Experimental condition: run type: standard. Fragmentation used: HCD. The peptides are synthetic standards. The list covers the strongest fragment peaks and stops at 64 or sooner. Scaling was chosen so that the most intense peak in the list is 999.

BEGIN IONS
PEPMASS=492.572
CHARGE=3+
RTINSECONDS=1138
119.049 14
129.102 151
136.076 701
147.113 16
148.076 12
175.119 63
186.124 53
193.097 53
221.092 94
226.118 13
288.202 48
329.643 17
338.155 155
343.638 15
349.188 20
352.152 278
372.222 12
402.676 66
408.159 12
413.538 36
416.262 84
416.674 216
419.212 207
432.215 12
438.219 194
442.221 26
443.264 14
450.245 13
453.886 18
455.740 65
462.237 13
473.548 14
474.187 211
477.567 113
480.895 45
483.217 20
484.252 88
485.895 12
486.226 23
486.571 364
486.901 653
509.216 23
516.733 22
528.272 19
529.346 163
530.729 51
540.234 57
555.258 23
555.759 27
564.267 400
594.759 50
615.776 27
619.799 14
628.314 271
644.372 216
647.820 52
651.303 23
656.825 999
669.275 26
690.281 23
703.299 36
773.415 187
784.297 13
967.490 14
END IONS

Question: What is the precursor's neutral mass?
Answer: In daltons, 1474.694, from (m/z − 1.00728) × 3.

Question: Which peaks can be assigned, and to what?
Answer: y1+ +R = 175.12, y2+ +L = 288.20, y3+ +Q = 416.26, y4+ +L = 529.35, y5+ +D = 644.37, y6+ +E = 773.42, y7++ +H = 455.74, y8+ +G = 967.49, y8++ = 484.25, y9++ +C[Carbamidomethyl] = 564.27, y10++ +K = 628.31, y10+++ = 419.21, y11++ +G = 656.83, y11+++ = 438.22, b2+ +YG = 221.09, b3+ +K = 349.19, b4+ +C[Carbamidomethyl] = 509.22, b6+ +GH = 703.30, b6++ = 352.15, b7++ +E = 416.67, b8++ +D = 474.19, b9++ +L = 530.73, b10++ +Q = 594.76, b11++ +L = 651.30, y9-H2O++ = 555.26, y9-NH3++ = 555.76, y10-NH3++ = 619.80, y11-H2O++ = 647.82, b6-NH3++ = 343.64, b7-NH3++ = 408.16, a2+ = 193.10, precursor-H2O+++ = 486.57, precursor-NH3+++ = 486.90, int(GK) = 186.12, int(KC[Carbamidomethyl]GH) = 483.22, Imm-Y = 136.08

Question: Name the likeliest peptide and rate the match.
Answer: YGKC[Carbamidomethyl]GHEDLQLR, probability 0.99